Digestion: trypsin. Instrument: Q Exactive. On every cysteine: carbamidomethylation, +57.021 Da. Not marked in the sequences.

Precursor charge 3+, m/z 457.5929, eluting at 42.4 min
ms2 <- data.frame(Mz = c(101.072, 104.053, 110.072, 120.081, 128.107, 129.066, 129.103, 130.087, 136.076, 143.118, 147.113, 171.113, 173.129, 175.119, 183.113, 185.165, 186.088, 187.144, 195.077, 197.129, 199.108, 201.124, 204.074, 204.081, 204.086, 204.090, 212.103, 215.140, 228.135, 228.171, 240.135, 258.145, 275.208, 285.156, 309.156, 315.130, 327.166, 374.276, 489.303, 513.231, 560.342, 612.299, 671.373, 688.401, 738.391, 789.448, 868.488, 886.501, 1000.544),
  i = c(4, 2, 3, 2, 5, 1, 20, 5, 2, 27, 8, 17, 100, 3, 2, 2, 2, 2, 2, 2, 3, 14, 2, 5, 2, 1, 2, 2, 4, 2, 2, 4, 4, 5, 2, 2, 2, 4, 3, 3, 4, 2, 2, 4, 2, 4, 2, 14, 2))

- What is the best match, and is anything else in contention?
  SLGLNPTQADVKK, near certain

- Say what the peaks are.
  101.07 Q immonium, 129.10 y1-H2O, 130.09 y1-NH3, 143.12 internal LG-CO, 147.11 y1, 171.11 internal LG, 173.13 a2, 183.11 b2-H2O, 199.11 internal PT, 201.12 b2, 212.10 internal NP, 228.14 internal LN, 228.17 internal VK, 240.14 b3-H2O, 258.15 b3, 275.21 y2, 285.16 internal GLN, 309.16 internal PTQ-H2O, 315.13 internal QAD, 327.17 internal PTQ, 374.28 y3, 489.30 y4, 513.23 internal PTQAD, 560.34 y5, 612.30 internal PTQADV, 671.37 y6-NH3, 688.40 y6, 789.45 y7, 868.49 y8-H2O, 886.50 y8, 1000.54 y9

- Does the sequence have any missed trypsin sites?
  1, C-terminal to K12.

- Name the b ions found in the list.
  b2 and b3.

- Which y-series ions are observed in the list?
  y1, y2, y3, y4, y5, y6, y7, y8 and y9.

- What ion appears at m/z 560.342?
  m/z 560.342 is labelled y5, which refers to the last 5 residues (ADVKK), charge 1+.